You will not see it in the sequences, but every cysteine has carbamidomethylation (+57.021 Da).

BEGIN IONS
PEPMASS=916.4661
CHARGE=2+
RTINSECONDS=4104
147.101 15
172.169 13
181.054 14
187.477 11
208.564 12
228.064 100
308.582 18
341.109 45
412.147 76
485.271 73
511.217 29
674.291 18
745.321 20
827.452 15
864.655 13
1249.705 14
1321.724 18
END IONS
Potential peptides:
  EN[Ammonia-loss]NAVYAFLGLTAPPGSK (prob. 0.20)
  ENN[Ammonia-loss]AVYAFLGLTAPPGSK (prob. 0.20)
The fragments leave the site open.
Measured neutral mass: 1830.918 Da
Peak identities under the best match: 485.27 y5, 827.45 y9, 1321.72 y13, 341.11 b3, 412.15 b4, 511.22 b5, 674.29 b6, 745.32 b7

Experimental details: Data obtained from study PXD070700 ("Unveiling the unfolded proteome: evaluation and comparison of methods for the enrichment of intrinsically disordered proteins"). The biological source of the sample is Homo sapiens. Experimental condition: strain: MDA-MB-231; material: cells; health: breast adenocarcinoma; medium: DMEM with 10% fetal bovine serum; extract: perchloric acid extraction (5%). Protein cleavage by trypsin. Precursors were fragmented using HCD; instrument: Orbitrap Exploris 240.